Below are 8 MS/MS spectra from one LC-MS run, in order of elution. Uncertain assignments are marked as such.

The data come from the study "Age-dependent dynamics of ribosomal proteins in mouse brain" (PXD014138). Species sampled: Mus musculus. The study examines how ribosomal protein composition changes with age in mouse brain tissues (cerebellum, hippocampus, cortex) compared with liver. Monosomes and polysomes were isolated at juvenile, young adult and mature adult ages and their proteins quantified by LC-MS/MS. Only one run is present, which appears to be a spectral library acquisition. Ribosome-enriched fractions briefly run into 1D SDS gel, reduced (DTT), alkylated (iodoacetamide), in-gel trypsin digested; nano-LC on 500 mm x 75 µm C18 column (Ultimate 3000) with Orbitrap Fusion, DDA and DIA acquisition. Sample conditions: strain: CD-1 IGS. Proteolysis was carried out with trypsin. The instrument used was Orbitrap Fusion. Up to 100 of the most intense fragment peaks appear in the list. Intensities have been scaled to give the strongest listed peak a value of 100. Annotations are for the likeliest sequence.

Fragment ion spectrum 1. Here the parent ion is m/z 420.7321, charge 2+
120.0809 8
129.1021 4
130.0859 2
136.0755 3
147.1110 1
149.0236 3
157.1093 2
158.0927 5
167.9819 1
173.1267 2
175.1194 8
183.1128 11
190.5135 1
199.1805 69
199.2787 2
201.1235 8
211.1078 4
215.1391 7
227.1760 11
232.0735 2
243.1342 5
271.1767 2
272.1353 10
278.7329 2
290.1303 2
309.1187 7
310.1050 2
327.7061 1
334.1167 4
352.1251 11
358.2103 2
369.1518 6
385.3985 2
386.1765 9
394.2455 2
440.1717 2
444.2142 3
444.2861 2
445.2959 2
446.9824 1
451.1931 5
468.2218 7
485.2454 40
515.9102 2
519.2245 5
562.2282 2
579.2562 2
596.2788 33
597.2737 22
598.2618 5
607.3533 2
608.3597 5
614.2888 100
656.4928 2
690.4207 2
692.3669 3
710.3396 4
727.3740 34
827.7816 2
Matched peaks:
614.2888  y(5)
199.1805  a(2)
485.2454  y(4)
727.3740  y(6)
596.2788  y(5)-H2O
227.1760  b(2)
272.1353  y(2)-NH3
386.1765  y(3)
175.1194  y(1)
468.2218  y(4)-NH3
215.1391  internal-LE-CO
369.1518  y(3)-NH3
158.0927  y(1)-NH3
243.1342  internal-LE
710.3396  y(6)-NH3
157.1093  y(1)-H2O
Best hit: LLEVD[Dehydrated]NR
Confidence: high, 90%
Could also be: none found

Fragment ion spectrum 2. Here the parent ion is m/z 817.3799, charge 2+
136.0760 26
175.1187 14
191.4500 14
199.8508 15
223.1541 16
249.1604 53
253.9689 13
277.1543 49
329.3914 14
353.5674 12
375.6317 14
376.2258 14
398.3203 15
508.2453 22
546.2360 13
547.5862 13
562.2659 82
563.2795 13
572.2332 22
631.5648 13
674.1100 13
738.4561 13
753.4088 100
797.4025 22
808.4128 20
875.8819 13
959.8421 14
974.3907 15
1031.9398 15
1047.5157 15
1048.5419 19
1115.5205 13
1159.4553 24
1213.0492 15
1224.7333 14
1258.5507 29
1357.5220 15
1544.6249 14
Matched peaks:
562.2659  y(5)
249.1604  a(2)
277.1543  b(2)
1258.5507  y(12)
136.0760  imm Y
1159.4553  y(11)
974.3907  y(9)
376.2258  b(3)
Best hit: YLVVNAD[Dehydrated]EGEPGTC[Carbamidomethyl]K
Confidence: very low, 30%
Could also be: none found

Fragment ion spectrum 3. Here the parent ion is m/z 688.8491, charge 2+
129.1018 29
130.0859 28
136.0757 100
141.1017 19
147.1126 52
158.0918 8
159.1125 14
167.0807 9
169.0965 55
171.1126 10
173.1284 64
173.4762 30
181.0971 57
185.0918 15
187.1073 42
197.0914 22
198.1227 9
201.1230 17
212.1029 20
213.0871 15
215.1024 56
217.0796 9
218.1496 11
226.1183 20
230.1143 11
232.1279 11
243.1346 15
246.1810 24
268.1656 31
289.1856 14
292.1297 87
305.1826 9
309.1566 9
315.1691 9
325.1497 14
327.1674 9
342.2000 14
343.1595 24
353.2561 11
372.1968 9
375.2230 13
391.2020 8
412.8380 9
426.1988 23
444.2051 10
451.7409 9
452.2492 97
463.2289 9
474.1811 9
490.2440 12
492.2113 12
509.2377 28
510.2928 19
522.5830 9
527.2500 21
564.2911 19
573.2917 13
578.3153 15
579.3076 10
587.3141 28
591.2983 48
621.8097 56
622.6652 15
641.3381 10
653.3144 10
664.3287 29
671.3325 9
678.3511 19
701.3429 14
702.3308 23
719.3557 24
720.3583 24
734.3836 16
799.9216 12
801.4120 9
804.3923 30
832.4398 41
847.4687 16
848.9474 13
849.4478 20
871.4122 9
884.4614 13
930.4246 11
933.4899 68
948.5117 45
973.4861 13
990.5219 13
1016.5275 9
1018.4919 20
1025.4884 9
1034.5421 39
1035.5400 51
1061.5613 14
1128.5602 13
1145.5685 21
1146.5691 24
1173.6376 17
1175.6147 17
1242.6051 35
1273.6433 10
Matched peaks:
933.4899  y(8)
215.1024  b(2)
147.1126  y(1)
1035.5400  y(9)+i
591.2983  y(5)
187.1073  a(2)
832.4398  y(7)
1034.5421  y(9)
129.1018  y(1)-H2O
130.0859  y(1)-NH3
719.3557  y(6)
1146.5691  y(10)-NH3+i
246.1810  y(2)
343.1595  b(3)
426.1988  b(4)-H2O
702.3308  y(6)-NH3
197.0914  b(2)-H2O
1145.5685  y(10)-NH3
527.2500  b(5)-H2O
701.3429  y(6)-H2O
325.1497  b(3)-H2O
375.2230  y(3)
573.2917  y(5)-H2O
444.2051  b(4)
1016.5275  y(9)-H2O
315.1691  a(3)
474.1811  internal-QTDE
Best hit: [Formyl]-SVQTTLQTDEVK
Confidence: moderate, 75%
Could also be: S[Formyl]VQTTLQTDEVK (very low, 10%)

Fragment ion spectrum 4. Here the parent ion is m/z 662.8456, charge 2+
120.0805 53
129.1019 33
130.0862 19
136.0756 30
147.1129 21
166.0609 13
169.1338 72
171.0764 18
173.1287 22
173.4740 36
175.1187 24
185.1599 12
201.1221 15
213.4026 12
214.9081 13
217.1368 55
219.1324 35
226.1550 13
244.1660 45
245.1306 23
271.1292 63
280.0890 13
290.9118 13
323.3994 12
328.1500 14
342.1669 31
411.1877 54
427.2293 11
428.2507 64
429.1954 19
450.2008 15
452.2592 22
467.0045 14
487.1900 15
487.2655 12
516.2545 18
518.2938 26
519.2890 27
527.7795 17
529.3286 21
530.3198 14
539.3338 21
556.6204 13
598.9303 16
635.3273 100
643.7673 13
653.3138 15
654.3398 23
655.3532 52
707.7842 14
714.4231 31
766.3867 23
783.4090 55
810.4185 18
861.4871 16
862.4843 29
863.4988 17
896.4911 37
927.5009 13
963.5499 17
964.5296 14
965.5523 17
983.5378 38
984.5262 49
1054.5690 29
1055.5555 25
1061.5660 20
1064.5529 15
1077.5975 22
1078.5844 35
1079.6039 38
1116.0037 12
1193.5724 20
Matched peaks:
271.1292  b(2)
783.4090  y(6)
411.1877  b(4)-H2O
655.3532  y(5)
983.5378  y(8)
896.4911  y(7)
342.1669  b(3)
1054.5690  y(9)
518.2938  y(4)
175.1187  y(1)
654.3398  parent-NH3^2
766.3867  y(6)-NH3
429.1954  b(4)
516.2545  b(9)-H2O^2
527.7795  y(9)^2
653.3138  b(6)-NH3
Best hit: [Formyl]-IEASLQHEITR
Confidence: moderate, 80%
Could also be: none found

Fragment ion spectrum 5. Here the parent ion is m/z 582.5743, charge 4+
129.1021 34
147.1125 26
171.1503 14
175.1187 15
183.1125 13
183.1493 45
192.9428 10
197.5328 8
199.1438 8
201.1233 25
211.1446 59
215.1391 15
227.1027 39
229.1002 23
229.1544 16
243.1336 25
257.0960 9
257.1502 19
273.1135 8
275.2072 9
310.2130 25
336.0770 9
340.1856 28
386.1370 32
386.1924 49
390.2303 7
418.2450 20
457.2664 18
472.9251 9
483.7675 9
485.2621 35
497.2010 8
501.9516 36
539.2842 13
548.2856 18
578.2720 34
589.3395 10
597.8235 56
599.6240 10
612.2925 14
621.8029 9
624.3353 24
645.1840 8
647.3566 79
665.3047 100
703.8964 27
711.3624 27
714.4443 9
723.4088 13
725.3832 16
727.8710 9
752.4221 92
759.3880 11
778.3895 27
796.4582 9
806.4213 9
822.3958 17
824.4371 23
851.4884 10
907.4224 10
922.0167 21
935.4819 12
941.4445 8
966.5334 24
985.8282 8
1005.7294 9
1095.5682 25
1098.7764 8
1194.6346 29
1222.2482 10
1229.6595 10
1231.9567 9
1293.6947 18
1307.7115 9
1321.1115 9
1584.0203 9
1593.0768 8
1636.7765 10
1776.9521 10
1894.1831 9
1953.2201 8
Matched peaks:
752.4221  y(13)^2
647.3566  y(11)^2
211.1446  internal-LP
597.8235  y(10)^2
386.1924  b(3)
183.1493  internal-LP-CO
227.1027  internal-PE
501.9516  y(13)^3
485.2621  b(4)
129.1021  y(1)-H2O
1194.6346  y(10)
340.1856  internal-PEL
703.8964  y(12)^2
711.3624  b(6)
147.1125  y(1)
1095.5682  y(9)
310.2130  internal-PLV
243.1336  internal-EL
966.5334  y(8)
624.3353  y(5)
824.4371  b(7)
922.0167  y(16)^2
257.1502  b(2)
457.2664  a(4)
548.2856  y(9)^2
1293.6947  y(11)
229.1544  a(2)
215.1391  internal-EL-CO
171.1503  internal-VV-CO
539.2842  y(9)-H2O^2
723.4088  y(6)
851.4884  y(7)
483.7675  y(8)^2
275.2072  y(2)
806.4213  b(7)-H2O
199.1438  internal-VV
Best hit: IE[Methyl]EVPELPLVVEDKVEGYKK
Confidence: low, 55%
Could also be: IEE[Methyl]VPELPLVVEDKVEGYKK (very low, 35%)

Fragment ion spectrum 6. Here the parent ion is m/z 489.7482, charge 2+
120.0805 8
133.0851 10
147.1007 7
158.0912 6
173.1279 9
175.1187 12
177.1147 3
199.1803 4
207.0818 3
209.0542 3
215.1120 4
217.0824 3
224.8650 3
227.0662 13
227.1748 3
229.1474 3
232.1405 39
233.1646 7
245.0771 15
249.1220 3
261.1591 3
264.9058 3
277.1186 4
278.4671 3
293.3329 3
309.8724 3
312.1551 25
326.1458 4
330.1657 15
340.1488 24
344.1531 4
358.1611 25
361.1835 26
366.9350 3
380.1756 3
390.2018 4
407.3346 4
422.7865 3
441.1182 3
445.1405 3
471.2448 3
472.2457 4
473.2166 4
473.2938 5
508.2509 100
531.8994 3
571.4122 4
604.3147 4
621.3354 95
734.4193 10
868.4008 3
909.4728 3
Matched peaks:
508.2509  y(4)
621.3354  y(5)
232.1405  y(2)
361.1835  y(3)
358.1611  b(3)
340.1488  b(3)-H2O
245.0771  b(2)
330.1657  a(3)
227.0662  b(2)-H2O
175.1187  y(1)
734.4193  y(6)
120.0805  imm F
233.1646  internal-LF-CO
158.0912  y(1)-NH3
199.1803  internal-LL-CO
215.1120  y(2)-NH3
604.3147  y(5)-NH3
277.1186  internal-FE
344.1531  y(3)-NH3
390.2018  internal-LFE
227.1748  internal-LL
217.0824  a(2)
471.2448  b(4)
249.1220  internal-FE-CO
261.1591  internal-LF
Best hit: [Formyl]-ESLLFEGR
Confidence: moderate, 80%
Could also be: ES[Formyl]LLFEGR (very low, 5%)

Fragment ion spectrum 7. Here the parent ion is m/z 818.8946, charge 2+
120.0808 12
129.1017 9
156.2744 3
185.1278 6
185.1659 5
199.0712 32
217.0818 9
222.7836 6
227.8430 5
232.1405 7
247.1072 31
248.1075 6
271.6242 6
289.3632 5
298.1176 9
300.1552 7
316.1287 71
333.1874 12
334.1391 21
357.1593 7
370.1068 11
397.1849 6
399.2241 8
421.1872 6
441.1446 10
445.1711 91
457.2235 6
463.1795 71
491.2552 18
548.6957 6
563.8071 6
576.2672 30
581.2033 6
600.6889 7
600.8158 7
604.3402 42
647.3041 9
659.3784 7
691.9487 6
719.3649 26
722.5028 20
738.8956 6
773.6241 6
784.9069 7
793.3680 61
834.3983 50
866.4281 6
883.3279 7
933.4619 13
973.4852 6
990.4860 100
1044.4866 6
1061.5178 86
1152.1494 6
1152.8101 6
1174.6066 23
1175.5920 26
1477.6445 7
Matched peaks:
990.4860  y(10)
445.1711  b(4)-H2O
1061.5178  y(11)
316.1287  b(3)-H2O
463.1795  b(4)
834.3983  y(8)
604.3402  y(6)
199.0712  internal-SE-H2O
247.1072  b(2)
576.2672  b(5)
719.3649  y(7)
1174.6066  y(12)
334.1391  b(3)
491.2552  y(5)
933.4619  y(9)
120.0808  imm F
333.1874  y(3)
647.3041  b(6)
217.0818  internal-SE
232.1405  y(2)
185.1278  internal-IA
1044.4866  y(11)-NH3
Best hit: [Formyl]-FASEIAGVDDLGTTGR
Confidence: high, 90%
Could also be: none found

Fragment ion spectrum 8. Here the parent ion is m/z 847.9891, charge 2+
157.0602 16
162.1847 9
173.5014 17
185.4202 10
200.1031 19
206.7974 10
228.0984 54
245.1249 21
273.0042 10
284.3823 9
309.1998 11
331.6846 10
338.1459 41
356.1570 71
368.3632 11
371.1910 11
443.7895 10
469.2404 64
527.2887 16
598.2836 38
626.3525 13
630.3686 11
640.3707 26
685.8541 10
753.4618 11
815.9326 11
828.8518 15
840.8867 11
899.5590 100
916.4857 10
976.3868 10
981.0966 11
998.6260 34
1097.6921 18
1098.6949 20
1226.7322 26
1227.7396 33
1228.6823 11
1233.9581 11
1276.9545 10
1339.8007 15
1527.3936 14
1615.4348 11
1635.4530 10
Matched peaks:
899.5590  y(9)
356.1570  b(3)
469.2404  b(4)
228.0984  b(2)
338.1459  b(3)-H2O
598.2836  b(5)
998.6260  y(10)
1227.7396  y(12)+i
1226.7322  y(12)
1098.6949  y(11)+i
200.1031  a(2)
1097.6921  y(11)
157.0602  b(1)
371.1910  internal-QIE
Best hit: [Formyl]-QAQIEVVPSASALIIK
Confidence: low, 40%
Could also be: none found